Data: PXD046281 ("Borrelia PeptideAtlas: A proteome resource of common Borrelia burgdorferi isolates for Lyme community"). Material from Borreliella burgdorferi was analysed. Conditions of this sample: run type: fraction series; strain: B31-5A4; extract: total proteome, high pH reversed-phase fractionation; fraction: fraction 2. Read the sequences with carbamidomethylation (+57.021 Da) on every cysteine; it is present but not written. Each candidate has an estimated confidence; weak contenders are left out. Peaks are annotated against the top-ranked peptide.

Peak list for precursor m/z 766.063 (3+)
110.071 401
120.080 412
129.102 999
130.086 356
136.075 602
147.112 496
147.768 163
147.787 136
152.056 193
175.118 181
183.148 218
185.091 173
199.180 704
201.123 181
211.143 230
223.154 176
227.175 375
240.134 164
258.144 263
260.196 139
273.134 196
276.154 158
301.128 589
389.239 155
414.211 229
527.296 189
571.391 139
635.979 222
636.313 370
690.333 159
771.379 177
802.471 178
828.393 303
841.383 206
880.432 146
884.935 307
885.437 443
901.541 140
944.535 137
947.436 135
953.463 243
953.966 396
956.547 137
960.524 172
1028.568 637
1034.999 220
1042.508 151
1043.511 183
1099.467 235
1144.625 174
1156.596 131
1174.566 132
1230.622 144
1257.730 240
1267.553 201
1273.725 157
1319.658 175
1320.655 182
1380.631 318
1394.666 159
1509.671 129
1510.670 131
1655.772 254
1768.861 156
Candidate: unknown
Measured neutral mass: 2295.167 Da